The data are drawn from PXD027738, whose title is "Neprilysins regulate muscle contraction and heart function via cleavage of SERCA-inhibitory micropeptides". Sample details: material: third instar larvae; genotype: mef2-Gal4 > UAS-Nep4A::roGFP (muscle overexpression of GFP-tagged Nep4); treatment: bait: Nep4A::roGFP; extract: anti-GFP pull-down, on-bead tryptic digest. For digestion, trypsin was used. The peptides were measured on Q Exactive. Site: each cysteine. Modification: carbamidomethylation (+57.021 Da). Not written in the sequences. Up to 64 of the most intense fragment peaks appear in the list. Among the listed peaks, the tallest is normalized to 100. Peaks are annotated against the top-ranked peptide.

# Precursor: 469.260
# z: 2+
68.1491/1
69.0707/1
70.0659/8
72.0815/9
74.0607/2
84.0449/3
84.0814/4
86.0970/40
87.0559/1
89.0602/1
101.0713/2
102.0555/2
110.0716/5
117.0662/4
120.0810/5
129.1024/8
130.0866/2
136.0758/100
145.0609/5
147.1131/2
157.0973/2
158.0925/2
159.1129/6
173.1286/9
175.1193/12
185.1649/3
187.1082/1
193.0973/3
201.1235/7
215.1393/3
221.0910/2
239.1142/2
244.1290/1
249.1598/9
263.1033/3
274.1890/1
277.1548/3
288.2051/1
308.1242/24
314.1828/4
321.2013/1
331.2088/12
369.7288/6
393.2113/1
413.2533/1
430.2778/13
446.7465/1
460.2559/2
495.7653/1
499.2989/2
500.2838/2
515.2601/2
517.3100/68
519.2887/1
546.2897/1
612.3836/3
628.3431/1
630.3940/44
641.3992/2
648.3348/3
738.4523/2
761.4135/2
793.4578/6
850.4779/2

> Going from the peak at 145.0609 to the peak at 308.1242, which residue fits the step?
The spacing comes out at 163.0633. That corresponds to tyrosine (Y), residue mass 163.0633.

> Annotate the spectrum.
y1 +R = 175.1193, y2 +V = 274.1890, y3 +G = 331.2088, y4 +V = 430.2778, y5 +S = 517.3100, y6 +L = 630.3940, y7 +Y = 793.4578, y8 +G = 850.4779, b2 +SG = 145.0609, b3 +Y = 308.1242, y1-NH3 = 158.0925, y3-NH3 = 314.1828, y4-NH3 = 413.2533, y5-H2O = 499.2989, y5-NH3 = 500.2838, y6-H2O = 612.3836, a2 = 117.0662, parent-H2O^2 = 460.2559, VG-CO internal = 129.1024, VG internal = 157.0973, SV-CO internal = 159.1129, LS-CO internal = 173.1286, SV internal = 187.1082, GY-CO internal = 193.0973, LS internal = 201.1235, GY internal = 221.0910, SVG internal = 244.1290, YL-CO internal = 249.1598, YL internal = 277.1548, immonium V = 72.0815, immonium L/I = 86.0970, immonium Y = 136.0758

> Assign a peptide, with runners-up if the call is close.
1. SGYLSVGVR: 0.99